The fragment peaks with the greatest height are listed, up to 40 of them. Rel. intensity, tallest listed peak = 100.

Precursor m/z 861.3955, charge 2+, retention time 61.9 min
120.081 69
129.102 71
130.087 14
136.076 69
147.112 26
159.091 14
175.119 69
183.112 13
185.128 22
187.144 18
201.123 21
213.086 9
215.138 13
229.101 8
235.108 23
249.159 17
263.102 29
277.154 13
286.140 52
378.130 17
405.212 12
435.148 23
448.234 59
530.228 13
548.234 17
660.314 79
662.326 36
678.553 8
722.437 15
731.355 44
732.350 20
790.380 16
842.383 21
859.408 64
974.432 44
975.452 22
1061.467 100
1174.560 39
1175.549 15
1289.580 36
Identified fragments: y1 (175.119); y4 (448.234); y6 (660.314); y7 (731.355); y8 (859.408); y9 (974.432); y10 (1061.467); y11 (1174.560); y12 (1289.580); b3 (286.140); b5 (548.234); y8-NH3 (842.383); b5-H2O (530.228); internal-LS-H2O (183.112); internal-LS (201.123); internal-PD (213.086); internal-DF-CO (235.108); internal-DF (263.102); internal-DFD (378.130); internal-GDFD (435.148); immonium F (120.081)
Suggested sequence: IGDFDLSDQAPDMAAR
Estimated confidence: 99%
Elemental formula: C72H112N20O27S
Mass error: +2.2 ppm
Matched intensity: 66%
Cleavages seen: 10 of 15
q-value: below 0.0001
Source protein: non-specific serine/threonine protein kinase (At1g48210, A0A384KW53)
Protein's organism: Arabidopsis thaliana
Stretches of unproven order: I1-D3, P11-D12, M13-A15

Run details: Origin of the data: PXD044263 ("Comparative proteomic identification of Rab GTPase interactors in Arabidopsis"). Organism: Arabidopsis thaliana. Experimental condition: strain: Col-0; material: roots; treatment: naphthyl acetic acid; dose: 5 µM; time: 3 days after treatment (17 days growth); medium: 0.3x Murashige and Skoog, 1% sucrose, liquid; extract: anti-GFP co-immunoprecipitation of crosslinked microsomes. The digestion used trypsin. The mass spectrometer used for acquisition was Q Exactive.